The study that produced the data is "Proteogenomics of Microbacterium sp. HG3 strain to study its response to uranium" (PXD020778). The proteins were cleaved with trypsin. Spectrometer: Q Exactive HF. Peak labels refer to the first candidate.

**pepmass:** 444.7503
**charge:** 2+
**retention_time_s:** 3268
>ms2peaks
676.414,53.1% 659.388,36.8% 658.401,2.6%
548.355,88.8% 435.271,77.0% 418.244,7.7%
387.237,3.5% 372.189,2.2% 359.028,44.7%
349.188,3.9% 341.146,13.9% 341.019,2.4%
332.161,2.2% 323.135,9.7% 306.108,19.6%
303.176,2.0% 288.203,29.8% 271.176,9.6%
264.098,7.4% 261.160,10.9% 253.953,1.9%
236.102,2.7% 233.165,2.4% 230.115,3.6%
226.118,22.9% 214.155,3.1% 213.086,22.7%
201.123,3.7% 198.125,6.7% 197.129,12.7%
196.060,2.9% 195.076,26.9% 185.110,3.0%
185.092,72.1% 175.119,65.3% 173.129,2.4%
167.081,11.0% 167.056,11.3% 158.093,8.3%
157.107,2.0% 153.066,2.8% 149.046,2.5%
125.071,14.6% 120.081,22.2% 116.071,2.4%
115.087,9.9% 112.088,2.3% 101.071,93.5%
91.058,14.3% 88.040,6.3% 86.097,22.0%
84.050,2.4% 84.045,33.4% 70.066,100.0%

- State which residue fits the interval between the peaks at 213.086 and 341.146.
  Gap 128.060: glutamine (Q), residue mass 128.059.

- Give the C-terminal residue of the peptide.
  R (arginine).

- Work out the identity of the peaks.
  y1 +R = 175.119; y2 +L = 288.203; y3 +F = 435.271; y4 +I = 548.355; y5 +Q = 676.414; y6(2+) +P = 387.237; b2 +DP = 213.086; b3 +Q = 341.146; y1-H2O = 157.107; y1-NH3 = 158.093; y2-NH3 = 271.176; y3-NH3 = 418.244; y5-NH3 = 659.388; b2-H2O = 195.076; b3-H2O = 323.135; a1 = 88.040; a2 = 185.092; internal-PQ-CO = 198.125; internal-PQ = 226.118; internal-IF-CO = 233.165; internal-IF = 261.160; immonium P = 70.066; immonium Q-NH3 = 84.045; immonium L/I = 86.097; immonium Q = 101.071; immonium R-NH3 = 112.088; immonium F = 120.081

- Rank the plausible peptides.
  1. DPQIFLR - confident

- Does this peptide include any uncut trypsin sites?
  None.

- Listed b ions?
  b2 and b3.

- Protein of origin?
  2-hydroxyhepta-2,4-diene-1,7-dioate isomerase (NS220_07450, A0A147EXV4, Microbacterium testaceum), residues 259 to 265; number of other genes with the same peptide: 6.